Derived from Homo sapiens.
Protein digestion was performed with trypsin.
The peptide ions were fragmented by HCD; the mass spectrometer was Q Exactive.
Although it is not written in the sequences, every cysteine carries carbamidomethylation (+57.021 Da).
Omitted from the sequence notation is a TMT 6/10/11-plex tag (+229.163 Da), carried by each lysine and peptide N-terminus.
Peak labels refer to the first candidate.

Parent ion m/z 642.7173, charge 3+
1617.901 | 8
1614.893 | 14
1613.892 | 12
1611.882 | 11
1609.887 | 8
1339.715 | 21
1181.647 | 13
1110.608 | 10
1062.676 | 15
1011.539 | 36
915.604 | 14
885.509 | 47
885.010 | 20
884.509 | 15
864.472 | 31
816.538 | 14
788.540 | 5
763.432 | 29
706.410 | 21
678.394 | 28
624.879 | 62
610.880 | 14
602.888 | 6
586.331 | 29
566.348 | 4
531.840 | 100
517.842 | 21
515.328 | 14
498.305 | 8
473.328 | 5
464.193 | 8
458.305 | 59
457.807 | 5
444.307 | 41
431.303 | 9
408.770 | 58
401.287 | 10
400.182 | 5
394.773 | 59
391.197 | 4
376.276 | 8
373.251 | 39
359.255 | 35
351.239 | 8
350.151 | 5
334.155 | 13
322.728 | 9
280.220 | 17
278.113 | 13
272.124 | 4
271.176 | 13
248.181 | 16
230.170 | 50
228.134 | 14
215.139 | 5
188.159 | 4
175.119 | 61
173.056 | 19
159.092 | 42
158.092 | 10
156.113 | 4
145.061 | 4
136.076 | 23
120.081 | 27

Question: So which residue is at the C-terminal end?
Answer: Arginine, i.e. R.

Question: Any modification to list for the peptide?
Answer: Negative.

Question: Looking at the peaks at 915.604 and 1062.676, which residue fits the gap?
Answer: Observed difference: 147.072. Matching residue: phenylalanine (F). Residue mass: 147.068.

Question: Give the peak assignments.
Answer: 120.08 -> F immonium; 136.08 -> Y immonium; 158.09 -> y1-NH3; 159.09 -> W immonium; 175.12 -> y1; 228.13 -> int. NL; 230.17 -> intact tag; 271.18 -> y2-NH3; 278.11 -> int. YN; 322.73 -> b2^2; 334.16 -> int. FW; 350.15 -> int. WY; 373.25 -> b3^2; 391.20 -> int. YNL; 401.29 -> y3; 408.77 -> b4^2; 458.31 -> b5^2; 464.19 -> int. WYN; 498.31 -> y4-NH3; 515.33 -> y4; 531.84 -> b6^2; 624.88 -> b7^2; 678.39 -> y5; 706.41 -> b8^2; 763.43 -> b9^2; 788.54 -> a4; 816.54 -> b4; 864.47 -> y6; 915.60 -> b5; 1011.54 -> y7; 1062.68 -> b6; 1110.61 -> y8; 1181.65 -> y9; 1339.72 -> y11

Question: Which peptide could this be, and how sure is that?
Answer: {"KGTAVFWYNLLR": "99%"}

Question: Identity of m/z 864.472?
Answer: What appears at m/z 864.472 is y6, namely the last 6 residues (WYNLLR), charge 1+.